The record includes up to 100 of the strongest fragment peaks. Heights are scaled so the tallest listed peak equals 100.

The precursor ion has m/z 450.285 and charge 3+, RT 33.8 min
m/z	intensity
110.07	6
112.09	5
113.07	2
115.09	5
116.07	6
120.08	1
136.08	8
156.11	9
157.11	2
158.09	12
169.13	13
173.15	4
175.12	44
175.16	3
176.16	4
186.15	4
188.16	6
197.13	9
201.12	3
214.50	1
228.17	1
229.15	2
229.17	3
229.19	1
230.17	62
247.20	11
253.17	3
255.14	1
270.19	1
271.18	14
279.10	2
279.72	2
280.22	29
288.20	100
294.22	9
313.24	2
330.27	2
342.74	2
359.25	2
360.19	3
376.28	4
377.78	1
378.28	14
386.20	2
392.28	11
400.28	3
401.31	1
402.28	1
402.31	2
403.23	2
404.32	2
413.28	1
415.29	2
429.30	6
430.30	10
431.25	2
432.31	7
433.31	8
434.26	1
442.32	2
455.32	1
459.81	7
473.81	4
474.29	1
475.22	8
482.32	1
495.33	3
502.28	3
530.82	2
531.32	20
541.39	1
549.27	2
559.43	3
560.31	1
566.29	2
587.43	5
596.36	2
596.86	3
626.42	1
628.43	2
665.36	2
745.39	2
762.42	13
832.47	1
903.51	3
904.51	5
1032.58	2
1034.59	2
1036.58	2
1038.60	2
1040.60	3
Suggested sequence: (+229.16)-K(+229.16)PVYDLR, 99%
Mods: a TMT 6/10/11-plex tag on the N-terminus and a TMT 6/10/11-plex tag on K1
Calculated monoisotopic mass: 1347.8280 Da
Matched intensity: 61%
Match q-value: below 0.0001
Species: Mus musculus
Measured neutral mass: 1347.833 Da
Residues the ladder does not order: none
Ions assigned: 112.09 immonium R-17, 136.08 immonium Y, 157.11 y1-18, 158.09 y1-17, 169.13 internal PV-28, 175.12 y1, 197.13 internal PV, 230.17 intact tag, 270.19 y2-18, 271.18 y2-17, 279.10 internal YD, 288.20 y2, 294.22 b1^2, 342.74 b2^2, 360.19 internal PVY, 386.20 y3-17, 392.28 b3^2, 403.23 y3, 473.81 b4^2, 475.22 internal PVYD, 531.32 b5^2, 549.27 y4-17, 559.43 a1, 566.29 y4, 587.43 b1, 665.36 y5, 745.39 y6-17, 762.42 y6

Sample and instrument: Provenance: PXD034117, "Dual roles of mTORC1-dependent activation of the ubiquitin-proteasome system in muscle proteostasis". The sample was sourced from Mus musculus. Sample conditions: material: skeletal muscle. Digestion protease: trypsin. The instrument in this experiment was Q Exactive HF.